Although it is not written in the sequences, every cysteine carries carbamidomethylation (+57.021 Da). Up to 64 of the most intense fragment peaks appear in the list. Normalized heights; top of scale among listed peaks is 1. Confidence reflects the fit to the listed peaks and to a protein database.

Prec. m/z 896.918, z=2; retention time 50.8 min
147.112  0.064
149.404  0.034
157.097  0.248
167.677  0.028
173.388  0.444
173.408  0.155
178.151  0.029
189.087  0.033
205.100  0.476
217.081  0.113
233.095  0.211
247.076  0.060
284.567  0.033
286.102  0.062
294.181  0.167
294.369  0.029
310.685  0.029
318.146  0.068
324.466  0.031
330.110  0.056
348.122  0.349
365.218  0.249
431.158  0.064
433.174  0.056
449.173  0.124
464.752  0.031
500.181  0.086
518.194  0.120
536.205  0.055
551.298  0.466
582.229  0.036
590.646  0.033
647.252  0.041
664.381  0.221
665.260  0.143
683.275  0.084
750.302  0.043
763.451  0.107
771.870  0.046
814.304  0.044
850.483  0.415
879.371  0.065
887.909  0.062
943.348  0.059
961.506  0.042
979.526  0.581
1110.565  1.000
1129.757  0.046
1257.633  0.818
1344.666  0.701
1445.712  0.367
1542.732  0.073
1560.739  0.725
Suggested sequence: TMDTSFMESVIWAFK (99%)
PTMs: none; Chemical formula: C82H121N17O24S2; Matched intensity: 83%; Bonds covered: 13 of 14; Source protein: Isoleucine--tRNA ligase (ileS, A0A0D8FWJ5); Protein's organism: Ferrimicrobium acidiphilum; Observed mass: 1791.821 Da; Residues the ladder does not order: T1-M2
What each peak is: y9 = 1110.57; y10 = 1257.63; y13 = 1560.74; y11 = 1344.67; y8 = 979.53; a2 = 205.10; y4 = 551.30; y7 = 850.48; y12 = 1445.71; b3 = 348.12; y3 = 365.22; y5 = 664.38; b2 = 233.10; y2 = 294.18; b6-H2O = 665.26; b4 = 449.17; b5-H2O = 518.19; internal DT = 217.08; y6 = 763.45; b6 = 683.28; y13-H2O = 1542.73; b4-H2O = 431.16; y1 = 147.11; p-H2O++ = 887.91; internal MD = 247.08; b8 = 943.35; b3-H2O = 330.11; b5 = 536.21; y13-H2O++ = 771.87; b7 = 814.30; y8-H2O = 961.51; internal TS = 189.09

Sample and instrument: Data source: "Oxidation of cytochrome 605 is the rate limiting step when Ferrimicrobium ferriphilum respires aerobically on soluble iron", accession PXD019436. Sample from Ferrimicrobium acidiphilum DSM 19497. The sample: run type: fraction series; strain: DSM 19497; material: cells; fraction: basic reverse phase fraction 05. Digestion protease: trypsin. Instrument: Orbitrap Fusion, HCD.